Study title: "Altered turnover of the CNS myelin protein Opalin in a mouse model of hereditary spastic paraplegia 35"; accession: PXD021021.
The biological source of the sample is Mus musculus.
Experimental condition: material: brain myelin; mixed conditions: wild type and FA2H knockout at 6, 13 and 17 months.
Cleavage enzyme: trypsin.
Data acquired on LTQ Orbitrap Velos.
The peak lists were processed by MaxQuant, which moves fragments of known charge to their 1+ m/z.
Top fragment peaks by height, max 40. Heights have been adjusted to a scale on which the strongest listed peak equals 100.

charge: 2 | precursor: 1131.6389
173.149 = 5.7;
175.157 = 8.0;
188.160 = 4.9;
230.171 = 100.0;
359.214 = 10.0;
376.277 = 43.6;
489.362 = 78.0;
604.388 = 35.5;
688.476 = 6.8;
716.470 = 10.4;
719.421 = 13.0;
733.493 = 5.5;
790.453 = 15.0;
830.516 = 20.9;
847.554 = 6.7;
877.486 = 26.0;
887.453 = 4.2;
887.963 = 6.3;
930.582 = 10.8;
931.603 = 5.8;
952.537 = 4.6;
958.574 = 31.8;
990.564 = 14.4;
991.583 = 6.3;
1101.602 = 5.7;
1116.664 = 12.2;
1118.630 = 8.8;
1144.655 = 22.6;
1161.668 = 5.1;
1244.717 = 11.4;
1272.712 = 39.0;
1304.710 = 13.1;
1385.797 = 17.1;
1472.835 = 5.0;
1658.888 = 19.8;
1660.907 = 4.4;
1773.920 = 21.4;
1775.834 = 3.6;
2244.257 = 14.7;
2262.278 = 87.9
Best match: [TMT6plex]-EK[TMT6plex]NQWQLSADDLK[TMT6plex]
Reliability: 0.99
Modified residues: a TMT 6/10/11-plex tag on the N-terminus, a TMT 6/10/11-plex tag on K2 and a TMT 6/10/11-plex tag on K13
Calculated mass: 2261.2624 Da
Mass error: +0.4 ppm
Species: Mus musculus
Observed mass: 2261.263 Da
Residues whose order the peaks leave open: none
Assigned peaks:
230.171 whole tag
359.214 b1
376.277 y1
489.362 y2
604.388 y3
688.476 a2
716.470 b2
719.421 y4
790.453 y5
830.516 b3
877.486 y6
930.582 a4
952.537 y12(2+)
958.574 b4
990.564 y7
1101.602 y8-NH3
1116.664 a5
1118.630 y8
1144.655 b5
1244.717 a6
1272.712 b6
1304.710 y9
1385.797 b7
1472.835 b8
1658.888 b10
1773.920 b11
2262.278 precursor